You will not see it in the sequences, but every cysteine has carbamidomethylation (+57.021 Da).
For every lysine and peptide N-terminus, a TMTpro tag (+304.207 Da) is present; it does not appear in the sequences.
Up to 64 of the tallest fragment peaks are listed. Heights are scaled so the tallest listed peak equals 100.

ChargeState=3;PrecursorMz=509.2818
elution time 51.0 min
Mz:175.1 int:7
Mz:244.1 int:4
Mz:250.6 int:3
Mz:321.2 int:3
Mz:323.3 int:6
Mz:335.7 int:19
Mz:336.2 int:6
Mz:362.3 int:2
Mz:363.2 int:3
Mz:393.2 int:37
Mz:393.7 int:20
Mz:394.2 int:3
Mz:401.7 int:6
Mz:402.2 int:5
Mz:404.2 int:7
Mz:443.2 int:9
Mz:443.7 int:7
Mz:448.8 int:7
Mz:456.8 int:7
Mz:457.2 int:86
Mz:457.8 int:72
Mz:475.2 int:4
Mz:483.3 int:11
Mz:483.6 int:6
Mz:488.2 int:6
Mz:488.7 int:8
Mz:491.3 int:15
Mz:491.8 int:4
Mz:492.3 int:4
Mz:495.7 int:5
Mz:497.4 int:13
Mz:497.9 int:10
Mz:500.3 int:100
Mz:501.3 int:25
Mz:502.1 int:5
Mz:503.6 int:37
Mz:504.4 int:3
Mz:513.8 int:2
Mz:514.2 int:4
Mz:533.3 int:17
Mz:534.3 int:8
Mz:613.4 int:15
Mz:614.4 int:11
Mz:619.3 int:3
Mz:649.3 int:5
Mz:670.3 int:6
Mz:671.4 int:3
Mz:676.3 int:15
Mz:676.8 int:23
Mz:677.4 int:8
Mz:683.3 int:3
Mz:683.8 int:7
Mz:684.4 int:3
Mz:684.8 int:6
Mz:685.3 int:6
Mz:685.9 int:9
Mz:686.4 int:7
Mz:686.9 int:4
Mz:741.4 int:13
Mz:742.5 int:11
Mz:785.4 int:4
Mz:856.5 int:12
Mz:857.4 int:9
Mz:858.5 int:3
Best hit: VEHDQLPIDR [firm, 99%]
Precursor error: +1.0 ppm
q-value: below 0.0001
Source protein: Transcriptional regulator (KY5_7255c, A0A291QLD5)
Measured neutral mass: 1524.824 Da
Annotation:
Mz:175.1 int:7 assignment:y_1+
Mz:244.1 int:4 assignment:?
Mz:250.6 int:3 assignment:?
Mz:321.2 int:3 assignment:?
Mz:323.3 int:6 assignment:?
Mz:335.7 int:19 assignment:b_3++
Mz:336.2 int:6 assignment:?
Mz:362.3 int:2 assignment:?
Mz:363.2 int:3 assignment:?
Mz:393.2 int:37 assignment:b_4++
Mz:393.7 int:20 assignment:?
Mz:394.2 int:3 assignment:?
Mz:401.7 int:6 assignment:?
Mz:402.2 int:5 assignment:?
Mz:404.2 int:7 assignment:b_1+
Mz:443.2 int:9 assignment:?
Mz:443.7 int:7 assignment:?
Mz:448.8 int:7 assignment:?
Mz:456.8 int:7 assignment:?
Mz:457.2 int:86 assignment:b_5++
Mz:457.8 int:72 assignment:?
Mz:475.2 int:4 assignment:?
Mz:483.3 int:11 assignment:y_4-NH3+
Mz:483.6 int:6 assignment:?
Mz:488.2 int:6 assignment:?
Mz:488.7 int:8 assignment:y_8-NH3++ or y_8-H2O++
Mz:491.3 int:15 assignment:?
Mz:491.8 int:4 assignment:?
Mz:492.3 int:4 assignment:?
Mz:495.7 int:5 assignment:?
Mz:497.4 int:13 assignment:y_8++
Mz:497.9 int:10 assignment:?
Mz:500.3 int:100 assignment:y_4+
Mz:501.3 int:25 assignment:y_4+ iso1
Mz:502.1 int:5 assignment:?
Mz:503.6 int:37 assignment:parent-H2O+++
Mz:504.4 int:3 assignment:?
Mz:513.8 int:2 assignment:b_6++
Mz:514.2 int:4 assignment:?
Mz:533.3 int:17 assignment:b_2+
Mz:534.3 int:8 assignment:b_2+ iso1
Mz:613.4 int:15 assignment:y_5+
Mz:614.4 int:11 assignment:?
Mz:619.3 int:3 assignment:?
Mz:649.3 int:5 assignment:?
Mz:670.3 int:6 assignment:b_3+
Mz:671.4 int:3 assignment:b_3+ iso1
Mz:676.3 int:15 assignment:?
Mz:676.8 int:23 assignment:b_9++
Mz:677.4 int:8 assignment:?
Mz:683.3 int:3 assignment:?
Mz:683.8 int:7 assignment:?
Mz:684.4 int:3 assignment:?
Mz:684.8 int:6 assignment:?
Mz:685.3 int:6 assignment:?
Mz:685.9 int:9 assignment:?
Mz:686.4 int:7 assignment:?
Mz:686.9 int:4 assignment:?
Mz:741.4 int:13 assignment:y_6+
Mz:742.5 int:11 assignment:?
Mz:785.4 int:4 assignment:b_4+
Mz:856.5 int:12 assignment:y_7+
Mz:857.4 int:9 assignment:y_7+ iso1
Mz:858.5 int:3 assignment:?

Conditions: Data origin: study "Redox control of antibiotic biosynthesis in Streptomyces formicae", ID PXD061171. The specimen is from Streptomyces formicae. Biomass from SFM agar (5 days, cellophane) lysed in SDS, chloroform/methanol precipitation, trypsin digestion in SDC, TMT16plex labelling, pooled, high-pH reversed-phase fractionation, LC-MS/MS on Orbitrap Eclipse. Experimental condition: material: whole-cell biomass; medium: SFM agar; time: 5 days growth. The peptides come from proteins digested with trypsin. The instrument in this experiment was Orbitrap Eclipse; ions were fragmented by CID. MS2 resolution: low (0.5 m/z tolerance).